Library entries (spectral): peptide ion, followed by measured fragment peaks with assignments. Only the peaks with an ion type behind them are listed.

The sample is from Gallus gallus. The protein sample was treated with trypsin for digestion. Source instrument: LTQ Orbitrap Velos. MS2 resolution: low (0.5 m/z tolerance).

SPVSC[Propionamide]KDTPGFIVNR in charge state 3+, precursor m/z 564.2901
388.30 18 y3
401.90 35 y7++
445.25 7 b8++
501.31 28 y4
502.36 9 y4 iso1
535.35 27 y14+++
573.92 7 y10++
595.67 9 b11++
648.43 15 y5
649.46 6 y5 iso1
652.55 17 b12++
660.77 20 y11++
673.31 5 b6
695.49 11 y12-H2O++
702.06 6 b13++
704.52 100 y12++
705.44 28 y6
706.61 14 y6 iso1
745.05 9 y13-H2O++
754.06 48 y13++
802.48 27 y7 or y14++
889.41 20 b8
890.47 7 b8 iso1
1043.57 5 b10
Confidence: 90%

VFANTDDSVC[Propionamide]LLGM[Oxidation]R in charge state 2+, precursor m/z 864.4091
379.24 58 y3
492.40 37 y4
605.48 20 y5
741.69 28 y13++
779.58 100 y6
780.56 46 y6 iso1
878.55 18 y7
931.54 11 b9-H2O
932.47 28 b9-NH3
965.55 28 y8
966.58 16 y8 iso1
1080.68 20 y9
1081.67 12 y9 iso1
1195.59 39 y10
1196.67 12 y10 iso1
1296.72 22 y11
1349.72 24 b12
1350.70 13 b12 iso1
1410.71 18 y12
1481.76 10 y13
Confidence: 90%